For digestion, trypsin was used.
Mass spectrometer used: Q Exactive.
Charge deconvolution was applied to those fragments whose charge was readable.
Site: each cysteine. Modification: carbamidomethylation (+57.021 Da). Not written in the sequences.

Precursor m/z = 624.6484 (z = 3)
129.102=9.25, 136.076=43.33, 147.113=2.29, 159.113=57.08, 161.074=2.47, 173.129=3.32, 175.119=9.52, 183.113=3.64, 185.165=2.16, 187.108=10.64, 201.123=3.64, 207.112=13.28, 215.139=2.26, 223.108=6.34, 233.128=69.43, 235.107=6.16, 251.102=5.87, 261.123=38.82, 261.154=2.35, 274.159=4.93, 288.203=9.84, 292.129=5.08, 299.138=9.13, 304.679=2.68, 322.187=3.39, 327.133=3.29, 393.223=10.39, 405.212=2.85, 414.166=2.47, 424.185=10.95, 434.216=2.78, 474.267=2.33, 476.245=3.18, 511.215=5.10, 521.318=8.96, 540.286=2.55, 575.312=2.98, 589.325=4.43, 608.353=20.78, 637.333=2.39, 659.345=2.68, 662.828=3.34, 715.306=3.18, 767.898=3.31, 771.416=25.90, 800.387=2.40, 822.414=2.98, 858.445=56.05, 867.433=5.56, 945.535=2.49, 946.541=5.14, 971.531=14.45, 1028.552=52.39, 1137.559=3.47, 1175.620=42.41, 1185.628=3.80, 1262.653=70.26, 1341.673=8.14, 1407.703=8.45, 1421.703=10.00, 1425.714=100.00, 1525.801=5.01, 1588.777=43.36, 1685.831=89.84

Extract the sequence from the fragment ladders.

Precursor at m/z 624.6484 and 3+, hence neutral mass 1870.923 Da.

Starting from water plus a proton (19.018), the y series reads from the C-terminus:
y1 175.119: +156.101 = R
y2 322.187: +147.068 = F
y3 393.223: +71.036 = A
y4 521.318: +128.095 = K
y5 608.353: +87.035 = S
y6 771.416: +163.063 = Y
y7 858.445: +87.029 = S
y8 971.531: +113.086 = L/I
y9 1028.552: +57.021 = G
y10 1175.620: +147.068 = F
y11 1262.653: +87.033 = S
y12 1425.714: +163.061 = Y
y13 1588.777: +163.063 = Y
y14 1685.831: +97.054 = P
Delta (MH+ - last y): 186.10 = a gap consistent with S + V

So far the sequence reads [gap 186.10]PYYSFGLSYSKAFR, with masses in place of the unread parts. I and L are not distinguished.

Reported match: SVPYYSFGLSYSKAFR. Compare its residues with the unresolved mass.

186.10 = SV (calculated 186.100)
Its calculated mass is 1870.925 Da, and the precursor gives 1870.923.

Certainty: almost certain, 99%
Matched peaks:
136.076,imm. Y
159.113,a2
173.129,internal-LS-28
175.119,y1
183.113,internal-LS-18
187.108,b2
201.123,internal-LS
207.112,internal-SF-28
223.108,internal-YS-28
233.128,internal-PY-28
235.107,internal-SF
251.102,internal-YS
261.123,internal-PY
292.129,internal-SFG
299.138,internal-YY-28
304.679,y5^2
322.187,y2
327.133,internal-YY
393.223,y3
405.212,internal-SFGL
414.166,internal-YYS
424.185,internal-PYY
511.215,internal-PYYS
521.318,y4
608.353,y5
715.306,internal-PYYSFG
771.416,y6
858.445,y7
971.531,y8
1028.552,y9
1175.620,y10
1262.653,y11
1407.703,y12-18
1425.714,y12
1588.777,y13
1685.831,y14